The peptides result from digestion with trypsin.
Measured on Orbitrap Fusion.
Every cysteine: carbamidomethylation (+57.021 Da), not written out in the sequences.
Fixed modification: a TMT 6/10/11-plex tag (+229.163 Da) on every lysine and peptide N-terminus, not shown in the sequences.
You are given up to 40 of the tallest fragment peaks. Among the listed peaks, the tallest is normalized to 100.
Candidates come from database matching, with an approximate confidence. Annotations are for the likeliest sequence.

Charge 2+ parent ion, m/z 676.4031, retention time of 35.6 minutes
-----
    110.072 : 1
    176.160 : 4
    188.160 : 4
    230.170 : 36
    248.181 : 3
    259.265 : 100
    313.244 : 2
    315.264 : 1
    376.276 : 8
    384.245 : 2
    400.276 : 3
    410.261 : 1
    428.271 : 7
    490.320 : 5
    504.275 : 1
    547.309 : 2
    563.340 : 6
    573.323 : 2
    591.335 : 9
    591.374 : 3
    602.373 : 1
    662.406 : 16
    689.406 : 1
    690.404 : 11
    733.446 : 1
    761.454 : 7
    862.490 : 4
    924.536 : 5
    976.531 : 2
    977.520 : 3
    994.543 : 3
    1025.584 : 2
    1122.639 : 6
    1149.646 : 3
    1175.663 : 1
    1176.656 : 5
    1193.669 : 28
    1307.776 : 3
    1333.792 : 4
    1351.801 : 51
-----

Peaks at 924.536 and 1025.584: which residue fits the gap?
The two peaks differ by 101.048; this matches threonine (T), residue mass 101.048.

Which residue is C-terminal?
Lysine (K)

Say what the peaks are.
{"376.28": "y1", "490.32": "y2", "662.41": "y4", "924.54": "y6", "1025.58": "y7", "428.27": "b2", "591.34": "b3", "690.40": "b4", "862.49": "b6", "976.53": "b7", "410.26": "b2-H2O", "573.32": "b3-H2O", "400.28": "a2", "563.34": "a3", "1351.80": "precursor", "230.17": "intact tag"}

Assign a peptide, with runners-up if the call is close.
#1 PTYVATNK (99%)

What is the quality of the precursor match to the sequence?
The error is +0.3 ppm, given a calculated m/z of 676.4029.

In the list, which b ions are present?
b2, b3, b4, b6 and b7.

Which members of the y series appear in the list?
y1, y2, y4, y6 and y7.